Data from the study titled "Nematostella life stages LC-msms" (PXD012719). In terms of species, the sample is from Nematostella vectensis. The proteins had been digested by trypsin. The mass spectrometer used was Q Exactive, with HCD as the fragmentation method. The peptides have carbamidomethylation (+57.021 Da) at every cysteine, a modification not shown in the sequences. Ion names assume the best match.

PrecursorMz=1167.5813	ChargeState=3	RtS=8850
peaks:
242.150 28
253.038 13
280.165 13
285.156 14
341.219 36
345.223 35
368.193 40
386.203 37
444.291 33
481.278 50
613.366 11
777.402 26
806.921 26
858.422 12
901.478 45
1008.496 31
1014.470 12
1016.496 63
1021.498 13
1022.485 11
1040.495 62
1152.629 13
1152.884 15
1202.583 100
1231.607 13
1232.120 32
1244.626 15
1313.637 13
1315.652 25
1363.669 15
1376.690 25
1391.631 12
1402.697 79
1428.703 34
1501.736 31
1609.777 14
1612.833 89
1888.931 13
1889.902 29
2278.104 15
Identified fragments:
345.223  y3 +GLR
444.291  y4 +V
280.165  y5²⁺ +D
901.478  y8 +DIN
1016.496  y9 +D
1202.583  y10 +W
1315.652  y11 +L
1402.697  y12 +S
1612.833  y14 +PI
806.921  y14²⁺
1231.607  y21²⁺
1363.669  y23²⁺ +TY
1501.736  y25²⁺ +FE
285.156  b3 +GVQ
386.203  b4 +T
1888.931  b16
1008.496  y17-NH3²⁺
368.193  b4-H2O
481.278  b5-H2O
858.422  b8-H2O
1021.498  b9-H2O
1022.485  b9-NH3
Shortlist: {"GVQTIFETYGKPFYEQPISLWDDINDVGLR": "90%"}
Modifications: none; Formula: C162H238N38O49; Precursor error: -2.3 ppm; Matched intensity: 66%; Cleavages seen: 14 of 29; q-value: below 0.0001; Source protein: Dehydrogenase/reductase SDR family member 1 (NEMVEDRAFT_v1g172704, A7SP30)